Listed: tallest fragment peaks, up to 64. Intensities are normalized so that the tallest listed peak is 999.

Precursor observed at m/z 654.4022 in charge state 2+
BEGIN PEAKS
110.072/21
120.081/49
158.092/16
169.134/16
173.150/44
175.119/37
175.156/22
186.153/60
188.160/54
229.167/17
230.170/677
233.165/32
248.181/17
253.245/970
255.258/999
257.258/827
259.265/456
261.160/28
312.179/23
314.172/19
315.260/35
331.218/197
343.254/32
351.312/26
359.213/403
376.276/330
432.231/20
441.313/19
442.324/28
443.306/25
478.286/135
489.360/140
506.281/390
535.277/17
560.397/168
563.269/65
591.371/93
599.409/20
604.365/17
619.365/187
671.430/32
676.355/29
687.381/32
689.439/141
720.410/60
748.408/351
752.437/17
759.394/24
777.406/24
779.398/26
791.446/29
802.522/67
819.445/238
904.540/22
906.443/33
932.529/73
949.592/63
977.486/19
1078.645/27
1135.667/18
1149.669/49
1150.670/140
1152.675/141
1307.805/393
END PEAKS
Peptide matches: {"[+229.1629]-EFIEALK[+229.1629]": 0.99}
Modified residues: a TMT 6/10/11-plex tag on the N-terminus and a TMT 6/10/11-plex tag on K7
Calculated mass: 1306.7902 Da
Cleavages seen: 6 of 6
Order not fixed by the main ion series: none
Fragment assignments: 120.081 [imm(F)] | 230.170 [cleaved tag] | 314.172 [internal IEA] | 331.218 [a1] | 359.213 [b1] | 376.276 [y1] | 478.286 [a2] | 489.360 [y2] | 506.281 [b2] | 560.397 [y3] | 591.371 [a3] | 619.365 [b3] | 671.430 [y4-H2O] | 689.439 [y4] | 720.410 [a4] | 748.408 [b4] | 791.446 [a5] | 802.522 [y5] | 819.445 [b5] | 904.540 [a6] | 932.529 [b6] | 949.592 [y6] | 1307.805 [precursor]

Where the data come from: Sample organism: Lathyrus oleraceus subsp. oleraceus. Sample conditions: material: seed protein isolate. Proteolytic enzyme: trypsin. The measurements were made on Q Exactive.